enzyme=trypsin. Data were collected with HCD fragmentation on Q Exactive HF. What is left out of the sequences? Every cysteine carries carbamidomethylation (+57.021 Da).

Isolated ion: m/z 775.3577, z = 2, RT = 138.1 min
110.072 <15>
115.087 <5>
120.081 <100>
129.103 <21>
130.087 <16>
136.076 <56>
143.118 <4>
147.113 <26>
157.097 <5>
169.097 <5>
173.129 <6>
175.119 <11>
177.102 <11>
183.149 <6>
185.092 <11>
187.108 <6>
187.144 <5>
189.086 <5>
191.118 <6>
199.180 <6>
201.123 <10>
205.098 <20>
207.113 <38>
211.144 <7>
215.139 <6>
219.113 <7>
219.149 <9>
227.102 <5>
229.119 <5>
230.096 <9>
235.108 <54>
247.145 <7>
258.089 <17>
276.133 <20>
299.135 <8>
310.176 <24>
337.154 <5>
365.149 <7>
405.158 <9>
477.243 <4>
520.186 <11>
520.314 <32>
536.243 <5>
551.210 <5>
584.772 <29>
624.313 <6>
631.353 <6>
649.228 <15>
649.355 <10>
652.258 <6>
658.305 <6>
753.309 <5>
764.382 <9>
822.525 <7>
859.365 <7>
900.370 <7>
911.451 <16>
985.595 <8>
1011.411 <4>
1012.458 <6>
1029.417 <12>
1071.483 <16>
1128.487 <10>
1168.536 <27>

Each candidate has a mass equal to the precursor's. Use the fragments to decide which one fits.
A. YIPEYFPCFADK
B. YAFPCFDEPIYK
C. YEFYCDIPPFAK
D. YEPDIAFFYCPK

Answer B: YAFPCFDEPIYK. Series b and y, matched ions: 1 for A, 12 for B, 1 for C and 1 for D.

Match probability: 0.99
Marked peaks: 147.113 (y1 +K) | 310.176 (y2 +Y) | 520.314 (y4 +PI) | 649.355 (y5 +E) | 764.382 (y6 +D) | 911.451 (y7 +F) | 1071.483 (y8 +C) | 536.243 (y8 2+) | 1168.536 (y9 +P) | 584.772 (y9 2+) | 658.305 (y10 2+ +F) | 235.108 (b2 +YA) | 129.103 (y1-H2O) | 130.087 (y1-NH3) | 207.113 (a2) | 183.149 (int PI-CO) | 191.118 (int AF-CO) | 211.144 (int PI) | 219.113 (int AF) | 227.102 (int EP) | 230.096 (int PC-CO) | 258.089 (int PC) | 405.158 (int FPC) | 520.186 (int PCFD) | 649.228 (int PCFDE) | 120.081 (immonium F) | 136.076 (immonium Y)